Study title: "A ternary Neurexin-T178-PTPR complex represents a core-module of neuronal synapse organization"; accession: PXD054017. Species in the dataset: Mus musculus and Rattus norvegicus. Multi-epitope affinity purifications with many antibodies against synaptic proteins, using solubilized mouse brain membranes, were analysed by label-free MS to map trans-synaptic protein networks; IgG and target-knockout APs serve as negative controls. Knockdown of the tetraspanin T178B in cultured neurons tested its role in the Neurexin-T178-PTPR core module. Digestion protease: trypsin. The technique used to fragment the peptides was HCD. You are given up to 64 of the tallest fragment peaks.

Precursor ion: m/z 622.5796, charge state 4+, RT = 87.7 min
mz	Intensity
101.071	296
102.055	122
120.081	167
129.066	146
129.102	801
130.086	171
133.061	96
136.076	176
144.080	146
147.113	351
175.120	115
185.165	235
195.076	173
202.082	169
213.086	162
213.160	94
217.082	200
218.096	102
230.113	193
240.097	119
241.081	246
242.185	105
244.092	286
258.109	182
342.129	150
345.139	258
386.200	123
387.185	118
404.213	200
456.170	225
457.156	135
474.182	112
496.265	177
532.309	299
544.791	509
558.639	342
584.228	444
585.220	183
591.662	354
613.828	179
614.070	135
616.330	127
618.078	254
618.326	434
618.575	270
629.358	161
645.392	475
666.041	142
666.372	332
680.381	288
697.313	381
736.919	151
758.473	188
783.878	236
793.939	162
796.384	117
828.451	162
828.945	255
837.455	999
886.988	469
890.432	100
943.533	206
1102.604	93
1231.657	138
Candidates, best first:
1) QETDQLVSNLKEENTLLKQEK, probability 99%
Chemical formula: C105H179N29O40
Precursor error: +1.2 ppm
Share of listed intensity explained: 79%
Bond coverage: 15 of 20
From protein: Unconventional myosin-Va (Myo5a, Q99104)
Protein's organism: Mus musculus
Fragment matches:
m/z 147.113: y1
m/z 404.213: y3
m/z 532.309: y4
m/z 645.392: y5
m/z 758.473: y6
m/z 1102.604: y9
m/z 1231.657: y10
m/z 616.330: y10++
m/z 680.381: y11++
m/z 736.919: y12++
m/z 793.939: y13++
m/z 837.455: y14++
m/z 558.639: y14+++
m/z 886.988: y15++
m/z 591.662: y15+++
m/z 943.533: y16++
m/z 629.358: y16+++
m/z 258.109: b2
m/z 474.182: b4
m/z 129.102: y1-H2O
m/z 130.086: y1-NH3
m/z 386.200: y3-H2O
m/z 387.185: y3-NH3
m/z 828.451: y14-H2O++
m/z 828.945: y14-NH3++
m/z 240.097: b2-H2O
m/z 241.081: b2-NH3
m/z 342.129: b3-NH3
m/z 456.170: b4-H2O
m/z 457.156: b4-NH3
m/z 584.228: b5-H2O
m/z 585.220: b5-NH3
m/z 697.313: b6-H2O
m/z 796.384: b7-H2O
m/z 101.071: a1
m/z 230.113: a2
m/z 618.078: parent-H2O++++
m/z 618.326: parent-NH3++++
m/z 185.165: int(LV-CO)
m/z 202.082: int(SN)
m/z 213.160: int(LV)
m/z 217.082: int(TD)
m/z 242.185: int(LK)
m/z 244.092: int(DQ)
m/z 345.139: int(TDQ)
m/z 102.055: imm E
m/z 618.575: parent-NH3++++ M+1